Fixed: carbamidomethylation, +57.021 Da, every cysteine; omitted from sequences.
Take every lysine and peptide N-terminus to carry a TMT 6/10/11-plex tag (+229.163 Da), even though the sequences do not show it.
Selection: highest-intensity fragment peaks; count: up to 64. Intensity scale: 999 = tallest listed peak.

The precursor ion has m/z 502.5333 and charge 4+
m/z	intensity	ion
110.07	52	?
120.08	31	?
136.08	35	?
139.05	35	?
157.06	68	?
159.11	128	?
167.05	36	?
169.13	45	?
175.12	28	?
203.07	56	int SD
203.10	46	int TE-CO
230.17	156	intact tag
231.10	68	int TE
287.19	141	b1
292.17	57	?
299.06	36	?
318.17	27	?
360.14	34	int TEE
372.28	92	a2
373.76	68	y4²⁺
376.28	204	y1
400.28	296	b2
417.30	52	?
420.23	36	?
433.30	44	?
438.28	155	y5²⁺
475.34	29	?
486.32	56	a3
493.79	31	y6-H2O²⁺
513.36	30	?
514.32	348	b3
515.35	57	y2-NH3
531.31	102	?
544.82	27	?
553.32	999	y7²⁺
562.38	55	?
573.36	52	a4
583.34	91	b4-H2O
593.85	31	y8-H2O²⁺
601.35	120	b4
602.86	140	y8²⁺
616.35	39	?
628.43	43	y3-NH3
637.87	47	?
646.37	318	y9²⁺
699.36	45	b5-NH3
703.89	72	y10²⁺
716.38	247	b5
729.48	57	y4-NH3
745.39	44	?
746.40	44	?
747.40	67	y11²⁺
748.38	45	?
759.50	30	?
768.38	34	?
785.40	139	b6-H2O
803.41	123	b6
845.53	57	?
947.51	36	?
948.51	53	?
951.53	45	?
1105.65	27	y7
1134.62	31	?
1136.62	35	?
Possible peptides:
  GLNSDSVTEETLRK (99%)
Precursor error: -0.4 ppm
Explained intensity: 75%
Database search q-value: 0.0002
Neutral mass: 2006.104 Da
Stretches of unproven order: T8-E9, T11-R13

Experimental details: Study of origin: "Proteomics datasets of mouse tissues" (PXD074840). Biological source: Mus musculus. Tissue lysis in RIPA, acetone precipitation, trypsin digestion, TMT11plex labelling, ZIC-HILIC glycopeptide enrichment; Vanquish Neo nanoLC, Orbitrap Exploris 240, DDA stepped HCD. Recorded for this sample: strain: C57BL/6N; sex: male and female mixed in TMT set. Cleavage enzyme: trypsin. Data were collected with HCD fragmentation on Orbitrap Exploris 240.